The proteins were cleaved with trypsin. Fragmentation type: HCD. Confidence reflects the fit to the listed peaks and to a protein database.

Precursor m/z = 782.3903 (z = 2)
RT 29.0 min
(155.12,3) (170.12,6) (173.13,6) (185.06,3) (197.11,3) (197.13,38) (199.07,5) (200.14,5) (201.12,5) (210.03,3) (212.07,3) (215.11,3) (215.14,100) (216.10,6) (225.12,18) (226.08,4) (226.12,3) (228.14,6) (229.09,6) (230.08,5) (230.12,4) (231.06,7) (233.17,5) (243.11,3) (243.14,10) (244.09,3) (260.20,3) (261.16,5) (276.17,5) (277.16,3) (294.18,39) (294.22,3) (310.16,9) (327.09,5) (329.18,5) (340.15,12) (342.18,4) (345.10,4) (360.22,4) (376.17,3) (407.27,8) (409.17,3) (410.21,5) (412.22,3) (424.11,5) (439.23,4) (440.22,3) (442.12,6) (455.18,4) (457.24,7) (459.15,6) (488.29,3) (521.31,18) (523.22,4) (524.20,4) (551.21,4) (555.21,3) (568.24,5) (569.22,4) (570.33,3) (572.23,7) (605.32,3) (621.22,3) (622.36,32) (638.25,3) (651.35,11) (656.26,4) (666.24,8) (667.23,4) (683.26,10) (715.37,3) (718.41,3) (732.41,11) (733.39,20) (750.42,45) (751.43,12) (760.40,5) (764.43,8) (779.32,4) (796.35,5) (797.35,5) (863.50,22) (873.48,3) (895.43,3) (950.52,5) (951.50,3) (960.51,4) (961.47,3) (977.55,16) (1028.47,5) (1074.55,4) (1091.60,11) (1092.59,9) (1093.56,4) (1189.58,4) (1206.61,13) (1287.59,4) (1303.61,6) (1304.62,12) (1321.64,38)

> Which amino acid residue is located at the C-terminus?
Residue: lysine (K).

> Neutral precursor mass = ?
1562.766 Da, the result of (m/z minus 1.00728) times 2.

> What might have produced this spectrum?
EIDDNNIQTNIFK, probability 99%

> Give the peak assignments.
294.18: y2; 407.27: y3; 521.31: y4; 622.36: y5; 750.42: y6; 863.50: y7; 977.55: y8; 1091.60: y9; 1206.61: y10; 1321.64: y11; 243.14: b2; 276.17: y2-18; 277.16: y2-17; 605.32: y5-17; 732.41: y6-18; 733.39: y6-17; 960.51: y8-17; 1074.55: y9-17; 1189.58: y10-17; 1304.62: y11-17; 225.12: b2-18; 340.15: b3-18; 455.18: b4-18; 569.22: b5-18; 683.26: b6-18; 796.35: b7-18; 215.14: a2; 200.14: internal NI-28; 216.10: internal TN; 228.14: internal NI; 229.09: internal NN; 230.08: internal DN; 230.12: internal QT; 231.06: internal DD; 233.17: internal IF-28; 261.16: internal IF; 329.18: internal TNI; 342.18: internal NNI; 345.10: internal DDN; 459.15: internal DDNN

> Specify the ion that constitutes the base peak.
mz=215.14; ion=a2; description=the first 2 residues (EI), charge 1+, minus CO

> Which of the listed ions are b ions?
b2.